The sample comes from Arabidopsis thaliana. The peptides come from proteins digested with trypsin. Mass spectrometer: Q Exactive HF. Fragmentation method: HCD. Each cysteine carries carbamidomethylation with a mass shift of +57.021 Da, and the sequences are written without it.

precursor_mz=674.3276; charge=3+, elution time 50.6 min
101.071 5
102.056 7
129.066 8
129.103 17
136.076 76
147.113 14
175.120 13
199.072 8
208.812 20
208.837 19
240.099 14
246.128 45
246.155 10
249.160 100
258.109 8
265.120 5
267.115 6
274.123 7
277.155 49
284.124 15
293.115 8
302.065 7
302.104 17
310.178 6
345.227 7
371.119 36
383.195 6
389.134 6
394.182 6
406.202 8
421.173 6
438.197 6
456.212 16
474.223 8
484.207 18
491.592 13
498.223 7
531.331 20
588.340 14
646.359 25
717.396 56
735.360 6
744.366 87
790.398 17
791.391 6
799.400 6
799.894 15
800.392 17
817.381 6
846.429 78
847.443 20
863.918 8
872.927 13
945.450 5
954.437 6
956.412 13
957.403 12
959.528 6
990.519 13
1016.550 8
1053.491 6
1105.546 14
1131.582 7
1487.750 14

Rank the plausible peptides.
LYEQPGEVDSLDSPSKEK, 99%

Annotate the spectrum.
immonium Q	101.071
immonium E	102.056
y1-H2O	129.103
immonium Y	136.076
y1	147.113
EQ-H2O internal	240.099
a2	249.160
EQ internal	258.109
YE-CO internal	265.120
b2	277.155
PGE internal	284.124
YE internal	293.115
PGEV internal	383.195
b3	406.202
YEQ internal	421.173
PGEVD internal	498.223
y5	588.340
y14-H2O(2+)	735.360
y14(2+)	744.366
y7	790.398
y15-H2O(2+)	799.400
y15-NH3(2+)	799.894
y15-NH3(2+)+i	800.392
b7	817.381
y16-H2O(2+)	863.918
y16(2+)	872.927
y17-H2O(2+)	945.450
y17(2+)	954.437
y9	990.519
y10	1105.546
y14	1487.750

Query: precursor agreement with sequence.
The theoretical value, m/z 674.3285, yields a relative error of -1.3 ppm.

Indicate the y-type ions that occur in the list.
y1, y5, y7, y9, y10, y14, y16 and y17.